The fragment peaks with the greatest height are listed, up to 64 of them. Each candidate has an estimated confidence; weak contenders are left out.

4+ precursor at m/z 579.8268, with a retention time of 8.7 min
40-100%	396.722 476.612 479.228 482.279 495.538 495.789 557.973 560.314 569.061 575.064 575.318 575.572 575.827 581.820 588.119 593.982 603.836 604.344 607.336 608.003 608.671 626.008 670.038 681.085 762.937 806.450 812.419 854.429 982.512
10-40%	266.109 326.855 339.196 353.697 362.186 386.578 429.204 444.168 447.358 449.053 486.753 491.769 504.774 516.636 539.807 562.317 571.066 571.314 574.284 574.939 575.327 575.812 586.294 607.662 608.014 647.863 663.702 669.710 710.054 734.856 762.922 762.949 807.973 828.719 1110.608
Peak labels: 854.43 -> y7, 982.51 -> y8, 491.77 -> y8^2, 1110.61 -> y9, 762.94 -> y13^2, 806.45 -> y14^2, 607.34 -> y16^3, 560.31 -> b10^2, 603.84 -> b11^2, 669.71 -> b18^3, 575.32 -> prec-18^4, 575.57 -> prec-17^4, 575.83 -> prec-17^4 13C, 670.04 -> b18^3 13C
Possible sequences:
1. PRKDAHSTLLSKKETSNLYK - strong, 90%
PTMs: none
Error: +7.9 ppm
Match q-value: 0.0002
Source protein: Protein NipSnap homolog 1 (Nipsnap1, O55125)
Neutral mass: 2315.278 Da
Residues the ladder does not order: P1-D4, A5-H6, T8-L10, E14-L18, Y19-K20

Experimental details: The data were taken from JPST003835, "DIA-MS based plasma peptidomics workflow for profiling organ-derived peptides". The sample was obtained from Mus musculus. The sample: material: liver; extract: endogenous peptide extract. No protease digestion was performed before the peptides were measured. What were the spectra measured on? timsTOF HT.